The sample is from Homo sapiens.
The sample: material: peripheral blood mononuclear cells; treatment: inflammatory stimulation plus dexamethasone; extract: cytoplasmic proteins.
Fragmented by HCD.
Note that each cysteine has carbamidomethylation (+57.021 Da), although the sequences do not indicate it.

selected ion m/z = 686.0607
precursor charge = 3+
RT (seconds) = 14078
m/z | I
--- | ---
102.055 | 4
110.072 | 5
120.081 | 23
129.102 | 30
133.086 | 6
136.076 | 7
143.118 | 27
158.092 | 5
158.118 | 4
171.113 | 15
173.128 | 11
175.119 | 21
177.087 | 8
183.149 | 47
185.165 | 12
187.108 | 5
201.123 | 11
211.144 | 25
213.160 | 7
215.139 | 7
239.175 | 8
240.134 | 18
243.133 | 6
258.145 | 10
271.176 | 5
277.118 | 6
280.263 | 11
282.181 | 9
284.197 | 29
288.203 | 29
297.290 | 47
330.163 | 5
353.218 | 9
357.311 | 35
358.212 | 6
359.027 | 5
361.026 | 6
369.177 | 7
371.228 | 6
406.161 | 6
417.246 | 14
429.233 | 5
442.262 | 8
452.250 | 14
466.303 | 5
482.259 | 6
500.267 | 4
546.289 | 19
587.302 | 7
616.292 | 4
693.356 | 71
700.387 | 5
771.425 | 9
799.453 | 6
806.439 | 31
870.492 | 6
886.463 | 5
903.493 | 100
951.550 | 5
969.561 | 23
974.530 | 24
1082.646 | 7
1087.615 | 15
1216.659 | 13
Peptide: GLIVSLEKELAPLFEELR
Assignment confidence: 98%
Alternatives: none in contention
Modified residues: none
Calculated monoisotopic mass: 2055.1616 Da
Error: -0.6 ppm
Matched intensity: 75%
Cleavages seen: 12 of 17
Precursor neutral mass: 2055.160 Da
Assignments: 102.055 is immonium E, 120.081 is immonium F, 143.118 is a2+, 158.092 is y1-NH3+, 171.113 is b2+, 173.128 is int SL-CO, 175.119 is y1+, 183.149 is int PL-CO, 185.165 is int IV-CO, 187.108 is int VS, 201.123 is int SL, 211.144 is int PL, 213.160 is int IV, 215.139 is int LE-CO, 240.134 is int EK-H2O, 243.133 is int LE, 258.145 is int EK, 271.176 is y2-NH3+, 277.118 is int FE, 282.181 is int LAP, 284.197 is b3+, 288.203 is y2+, 353.218 is int LEK-H2O, 358.212 is int PLF, 371.228 is int LEK, 406.161 is int FEE, 417.246 is y3+, 429.233 is int VSLE, 442.262 is int KELA, 452.250 is y7++, 546.289 is y4+, 693.356 is y5+, 806.439 is y6+, 886.463 is y7-NH3+, 903.493 is y7+, 951.550 is b9-H2O+, 969.561 is b9+, 974.530 is y8+, 1082.646 is b10+, 1087.615 is y9+, 1216.659 is y10+